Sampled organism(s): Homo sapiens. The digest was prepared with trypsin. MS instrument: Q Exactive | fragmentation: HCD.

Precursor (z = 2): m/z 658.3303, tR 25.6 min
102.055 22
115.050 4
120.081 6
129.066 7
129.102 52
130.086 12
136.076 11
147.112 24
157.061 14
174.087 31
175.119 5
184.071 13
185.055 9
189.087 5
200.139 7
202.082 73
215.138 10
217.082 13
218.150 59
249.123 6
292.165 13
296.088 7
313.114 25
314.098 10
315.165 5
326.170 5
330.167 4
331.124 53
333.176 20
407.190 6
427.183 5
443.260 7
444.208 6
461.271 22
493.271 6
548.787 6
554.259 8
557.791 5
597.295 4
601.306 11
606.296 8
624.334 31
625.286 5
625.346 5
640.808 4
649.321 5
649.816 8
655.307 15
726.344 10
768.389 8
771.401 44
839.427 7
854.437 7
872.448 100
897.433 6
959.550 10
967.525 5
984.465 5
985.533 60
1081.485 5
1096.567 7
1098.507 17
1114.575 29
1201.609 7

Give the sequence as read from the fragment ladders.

The precursor, m/z 658.3303 with charge state 2+, has neutral mass 1314.646 Da.

With water plus a proton (19.018) as the starting point, the y ladder from the C-terminus reads:
y1 147.112: +128.094 = K
y2 218.150: +71.038 = A
y3 333.176: +115.026 = D
y4 461.271: +128.095 = K
y5 624.334: +163.063 = Y
y6 771.401: +147.067 = F
y7 872.448: +101.047 = T
y8 985.533: +113.085 = L/I
y9 1114.575: +129.042 = E
y10 1201.609: +87.034 = S
Step from the final y ion to the whole peptide (MH+): 114.04 = N

The b ladder begins at 1.007 (a proton) and is read from the N-terminus:
b2 202.082: +201.075 = a gap that could be N + S
b3 331.124: +129.042 = E
b4 444.208: +113.084 = L/I
b 1098.507: +654.299 = a stretch that the mass alone does not identify
Spacing between the final b ion and MH+ minus water: 199.14 = a gap that could be A + K

Answer: the peptide is NSELTFYKDAK, with calculated mass 1314.646 Da. Telling L from I takes more than these masses.

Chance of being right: 99%
Labelled peaks: {"y7": 872.45, "b2": 202.08, "y8": 985.53, "y2": 218.15, "b3": 331.12, "y1-H2O": 129.10, "y6": 771.40, "y5": 624.33, "a2": 174.09, "y9": 1114.58, "b3-H2O": 313.11, "y1": 147.11, "imm. E": 102.06, "y4": 461.27, "y3": 333.18, "b9": 1098.51, "int(YK)": 292.17, "int(SE)": 217.08, "b2-H2O": 184.07, "y1-NH3": 130.09, "y10 2+": 601.31, "imm. Y": 136.08, "b3-NH3": 314.10, "int(LT)": 215.14, "b2-NH3": 185.06, "p-NH3 2+": 649.82, "int(FYKD)": 554.26, "y9-H2O": 1096.57, "y10": 1201.61, "y7-H2O": 854.44, "y4-H2O": 443.26, "y2-H2O": 200.14, "b4": 444.21, "imm. F": 120.08, "int(TF)": 249.12, "y8 2+": 493.27, "y9-H2O 2+": 548.79, "int(YKD)": 407.19, "y9 2+": 557.79, "b4-NH3": 427.18, "int(SE-CO)": 189.09, "p-H2O 2+": 649.32, "y8-H2O": 967.53, "b9-NH3": 1081.49, "y3-H2O": 315.17, "int(SEL)": 330.17}